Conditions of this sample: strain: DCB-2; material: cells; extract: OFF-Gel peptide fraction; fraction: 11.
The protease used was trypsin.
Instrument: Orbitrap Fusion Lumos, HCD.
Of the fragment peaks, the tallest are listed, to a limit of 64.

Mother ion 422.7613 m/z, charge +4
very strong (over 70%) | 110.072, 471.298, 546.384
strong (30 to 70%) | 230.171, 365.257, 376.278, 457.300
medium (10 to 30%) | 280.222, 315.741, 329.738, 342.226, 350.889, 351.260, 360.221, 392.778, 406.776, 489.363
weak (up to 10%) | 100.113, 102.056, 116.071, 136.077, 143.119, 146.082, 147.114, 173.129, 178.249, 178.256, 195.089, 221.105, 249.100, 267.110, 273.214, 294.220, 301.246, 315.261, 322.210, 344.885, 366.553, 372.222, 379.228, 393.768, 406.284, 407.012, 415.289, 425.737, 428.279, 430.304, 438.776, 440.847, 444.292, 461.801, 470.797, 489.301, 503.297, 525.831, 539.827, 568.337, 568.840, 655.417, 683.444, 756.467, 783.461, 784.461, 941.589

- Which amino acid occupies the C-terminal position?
  That is lysine (K).

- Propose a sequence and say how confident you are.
  (+229.16)-K(+229.16)AAM(+15.99)EHGLK(+229.16)
Estimated confidence: 99%
Other contenders: none found

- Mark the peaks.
  102.056 imm E; 110.072 imm H; 195.089 internal HG; 230.171 intact tag; 249.100 internal EH-H2O; 267.110 internal EH; 294.220 b1 2+; 329.738 b2 2+; 342.226 y4 2+; 365.257 b3 2+; 376.278 y1; 438.776 b4 2+; 489.363 y2; 503.297 b5 2+; 546.384 y3; 683.444 y4; 941.589 b5-CH4SO

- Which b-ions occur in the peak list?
  b1, b2, b3, b4 and b5.

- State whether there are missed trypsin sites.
  1 missed: after K1.

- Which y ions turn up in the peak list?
  y1, y2, y3 and y4.

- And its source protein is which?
  Small ribosomal subunit protein uS11 (rpsK, B8G1Z2), residues 72 to 80.